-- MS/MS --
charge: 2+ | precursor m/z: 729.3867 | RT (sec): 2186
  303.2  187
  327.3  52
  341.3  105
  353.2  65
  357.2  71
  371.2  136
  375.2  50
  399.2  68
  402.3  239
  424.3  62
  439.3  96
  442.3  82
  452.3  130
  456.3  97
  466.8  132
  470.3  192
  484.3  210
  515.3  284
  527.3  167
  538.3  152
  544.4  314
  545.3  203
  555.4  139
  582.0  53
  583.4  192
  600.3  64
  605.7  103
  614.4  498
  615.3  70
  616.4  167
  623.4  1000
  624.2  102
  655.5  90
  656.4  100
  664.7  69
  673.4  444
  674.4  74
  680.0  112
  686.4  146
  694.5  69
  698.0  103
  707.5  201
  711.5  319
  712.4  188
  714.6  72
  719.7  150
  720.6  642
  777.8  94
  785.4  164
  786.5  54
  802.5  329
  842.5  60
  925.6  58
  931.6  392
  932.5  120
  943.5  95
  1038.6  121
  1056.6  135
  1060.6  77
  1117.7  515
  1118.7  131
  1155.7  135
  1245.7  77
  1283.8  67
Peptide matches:
1. VLQGEEEGTLVQR 0.99
Mods: none
Monoisotopic mass: 1456.7522 Da
Share of listed intensity explained: 61%
Bond coverage: 12 of 12
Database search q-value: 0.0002
Observed mass: 1456.759 Da
Annotated peaks:
303.2 y2
341.3 b3
402.3 y3
515.3 y4
527.3 b5
614.4 y11-H2O++
616.4 y5
623.4 y11++
655.5 y6-H2O
656.4 b6
673.4 y6
674.4 y6 iso1
680.0 y12++
720.6 precursor-H2O++
785.4 b7
786.5 b7 iso1
802.5 y7
842.5 b8
925.6 b9-H2O
931.6 y8
932.5 y8 iso1
943.5 b9
1038.6 b10-H2O
1056.6 b10
1060.6 y9
1117.7 y10
1118.7 y10 iso1
1155.7 b11
1245.7 y11
1283.8 b12

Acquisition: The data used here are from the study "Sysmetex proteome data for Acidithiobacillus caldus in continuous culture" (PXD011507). Sampled organism(s): Acidithiobacillus caldus. Sample conditions: strain: DSM 8584; genome: GCF_000175575.2; setting: axenic continuous culture, 38 °C; medium: Mackintosh basal salt medium with 5 mM potassium tetrathionate, pH 2.0. The enzyme used for digestion was trypsin. Mass spectrometer: LTQ Orbitrap Elite. Fragmentation method: CID. Fragment m/z values are accurate only to about 0.5.